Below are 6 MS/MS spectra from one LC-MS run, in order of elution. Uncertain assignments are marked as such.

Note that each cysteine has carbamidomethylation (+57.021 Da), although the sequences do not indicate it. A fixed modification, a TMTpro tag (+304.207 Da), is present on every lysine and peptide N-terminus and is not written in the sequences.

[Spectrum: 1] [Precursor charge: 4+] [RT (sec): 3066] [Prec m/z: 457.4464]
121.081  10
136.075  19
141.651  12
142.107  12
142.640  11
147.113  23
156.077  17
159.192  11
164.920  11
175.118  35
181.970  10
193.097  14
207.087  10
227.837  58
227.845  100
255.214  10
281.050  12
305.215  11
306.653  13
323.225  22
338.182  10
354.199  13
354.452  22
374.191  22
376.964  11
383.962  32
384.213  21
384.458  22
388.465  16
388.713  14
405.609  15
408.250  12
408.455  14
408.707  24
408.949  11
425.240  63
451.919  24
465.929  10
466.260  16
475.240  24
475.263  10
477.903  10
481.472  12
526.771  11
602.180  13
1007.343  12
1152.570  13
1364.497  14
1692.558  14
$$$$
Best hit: no peptide assigned

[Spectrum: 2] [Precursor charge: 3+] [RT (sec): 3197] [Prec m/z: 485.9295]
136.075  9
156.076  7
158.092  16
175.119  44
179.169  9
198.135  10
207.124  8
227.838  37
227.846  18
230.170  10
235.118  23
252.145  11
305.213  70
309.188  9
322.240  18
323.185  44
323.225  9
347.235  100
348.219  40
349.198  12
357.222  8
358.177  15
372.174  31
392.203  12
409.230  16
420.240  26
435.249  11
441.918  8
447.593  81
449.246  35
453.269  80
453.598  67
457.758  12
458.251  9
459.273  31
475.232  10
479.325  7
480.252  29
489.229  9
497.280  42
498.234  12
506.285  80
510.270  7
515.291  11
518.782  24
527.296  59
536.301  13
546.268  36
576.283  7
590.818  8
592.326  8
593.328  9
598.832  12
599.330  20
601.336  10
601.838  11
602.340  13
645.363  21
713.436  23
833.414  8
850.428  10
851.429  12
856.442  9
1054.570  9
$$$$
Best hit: no peptide assigned

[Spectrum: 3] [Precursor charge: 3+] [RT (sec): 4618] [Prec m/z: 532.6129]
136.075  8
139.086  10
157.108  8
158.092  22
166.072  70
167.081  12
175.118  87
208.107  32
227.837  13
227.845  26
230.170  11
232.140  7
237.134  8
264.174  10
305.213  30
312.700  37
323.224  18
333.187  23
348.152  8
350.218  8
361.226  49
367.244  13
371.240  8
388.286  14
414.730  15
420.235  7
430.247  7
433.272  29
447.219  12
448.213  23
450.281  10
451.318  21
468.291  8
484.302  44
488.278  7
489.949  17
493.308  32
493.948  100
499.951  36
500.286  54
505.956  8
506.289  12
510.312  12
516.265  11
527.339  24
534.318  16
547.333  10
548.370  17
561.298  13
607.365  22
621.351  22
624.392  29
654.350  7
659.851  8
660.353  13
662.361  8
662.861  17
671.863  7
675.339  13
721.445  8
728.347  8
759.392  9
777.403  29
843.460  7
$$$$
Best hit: unassigned

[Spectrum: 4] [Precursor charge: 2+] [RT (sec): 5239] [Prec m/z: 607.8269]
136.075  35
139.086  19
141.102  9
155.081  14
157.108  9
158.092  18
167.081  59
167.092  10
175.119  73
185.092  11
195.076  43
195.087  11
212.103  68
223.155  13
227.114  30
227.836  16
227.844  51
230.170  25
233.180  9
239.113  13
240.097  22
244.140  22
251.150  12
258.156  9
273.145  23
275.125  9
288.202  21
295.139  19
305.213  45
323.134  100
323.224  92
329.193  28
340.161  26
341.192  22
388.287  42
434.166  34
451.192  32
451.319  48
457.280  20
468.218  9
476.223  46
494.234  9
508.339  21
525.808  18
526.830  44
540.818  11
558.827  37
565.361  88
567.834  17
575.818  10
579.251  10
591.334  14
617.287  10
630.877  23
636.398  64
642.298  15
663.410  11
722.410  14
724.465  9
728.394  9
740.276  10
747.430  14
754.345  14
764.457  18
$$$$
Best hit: not identified

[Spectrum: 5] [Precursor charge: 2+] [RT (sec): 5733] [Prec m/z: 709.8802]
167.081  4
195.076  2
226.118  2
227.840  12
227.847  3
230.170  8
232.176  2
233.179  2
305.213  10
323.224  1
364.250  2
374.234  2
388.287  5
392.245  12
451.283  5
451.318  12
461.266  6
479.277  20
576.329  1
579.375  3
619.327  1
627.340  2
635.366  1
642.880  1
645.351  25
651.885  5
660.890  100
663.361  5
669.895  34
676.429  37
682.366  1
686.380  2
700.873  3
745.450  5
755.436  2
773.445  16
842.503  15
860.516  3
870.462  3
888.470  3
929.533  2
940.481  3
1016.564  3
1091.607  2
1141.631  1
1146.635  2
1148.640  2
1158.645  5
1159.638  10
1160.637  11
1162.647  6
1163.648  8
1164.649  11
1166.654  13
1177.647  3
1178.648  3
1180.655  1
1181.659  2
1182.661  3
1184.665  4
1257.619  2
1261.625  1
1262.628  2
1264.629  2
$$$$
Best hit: SSPS(+79.97)PQK (85%)
Elemental formula: C46[13C]14H102N11[15N]4O21P
Calculated mass: 1417.7463 Da
Fragment assignments:
| m/z | ion |
|---|---|
| 226.118 | internal-PQ |
| 305.213 | tag ion |
| 364.250 | a1 |
| 392.245 | b1 |
| 451.283 | a2 |
| 451.318 | y1 |
| 461.266 | b2-18 |
| 479.277 | b2 |
| 576.329 | b3 |
| 579.375 | y2 |
| 645.351 | b4-98 |
| 660.890 | prec-98(2+) |
| 676.429 | y3 |
| 700.873 | prec-18(2+) |
| 745.450 | y4-98 |
| 842.503 | y5-98 |
| 870.462 | b6-98 |
| 929.533 | y6-98 |
| 940.481 | y5 |

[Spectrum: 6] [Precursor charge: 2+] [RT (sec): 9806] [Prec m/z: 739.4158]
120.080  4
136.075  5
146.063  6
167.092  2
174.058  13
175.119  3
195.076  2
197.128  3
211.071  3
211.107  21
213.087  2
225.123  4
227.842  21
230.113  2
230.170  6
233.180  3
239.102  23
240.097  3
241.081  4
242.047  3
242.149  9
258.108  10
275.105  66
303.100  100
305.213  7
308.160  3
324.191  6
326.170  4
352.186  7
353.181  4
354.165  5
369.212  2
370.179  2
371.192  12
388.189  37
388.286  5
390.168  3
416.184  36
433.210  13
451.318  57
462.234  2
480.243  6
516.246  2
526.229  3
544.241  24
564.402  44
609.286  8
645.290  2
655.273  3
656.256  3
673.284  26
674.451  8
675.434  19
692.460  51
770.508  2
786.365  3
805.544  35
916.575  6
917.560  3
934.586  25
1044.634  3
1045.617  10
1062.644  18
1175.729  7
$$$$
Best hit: none found

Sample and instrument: Sampled organism(s): Homo sapiens. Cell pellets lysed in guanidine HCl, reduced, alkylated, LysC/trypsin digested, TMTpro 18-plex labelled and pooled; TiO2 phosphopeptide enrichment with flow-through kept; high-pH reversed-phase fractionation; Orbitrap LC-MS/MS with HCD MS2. Sample conditions: method: TMTpro 18-plex, Orbitrap HCD MS2. Proteins were digested with trypsin. Fragmentation technique: HCD.